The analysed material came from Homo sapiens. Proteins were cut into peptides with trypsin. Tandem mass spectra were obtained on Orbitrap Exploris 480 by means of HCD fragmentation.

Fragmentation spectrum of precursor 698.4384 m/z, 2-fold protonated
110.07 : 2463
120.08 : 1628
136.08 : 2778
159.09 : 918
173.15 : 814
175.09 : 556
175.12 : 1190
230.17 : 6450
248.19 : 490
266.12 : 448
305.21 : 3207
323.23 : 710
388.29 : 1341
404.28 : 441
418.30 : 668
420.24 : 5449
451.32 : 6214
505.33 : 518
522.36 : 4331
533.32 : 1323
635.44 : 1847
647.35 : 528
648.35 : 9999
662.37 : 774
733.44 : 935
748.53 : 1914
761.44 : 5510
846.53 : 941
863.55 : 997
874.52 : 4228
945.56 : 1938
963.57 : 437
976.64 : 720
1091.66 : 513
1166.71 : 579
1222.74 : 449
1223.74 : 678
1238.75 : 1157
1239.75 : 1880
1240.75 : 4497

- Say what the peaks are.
  451.32: y1
522.36: y2
635.44: y3
748.53: y4
863.55: y5
976.64: y6
420.24: b1
533.32: b2
648.35: b3
761.44: b4
874.52: b5
945.56: b6
846.53: y5-NH3
505.33: a2
733.44: a4
305.21: tag ion

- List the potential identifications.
  (+304.21)-DIDLLAK(+304.21) (very high, 99%)

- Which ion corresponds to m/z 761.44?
  m/z 761.44 is b4: the first 4 residues (DIDL), charge 1+.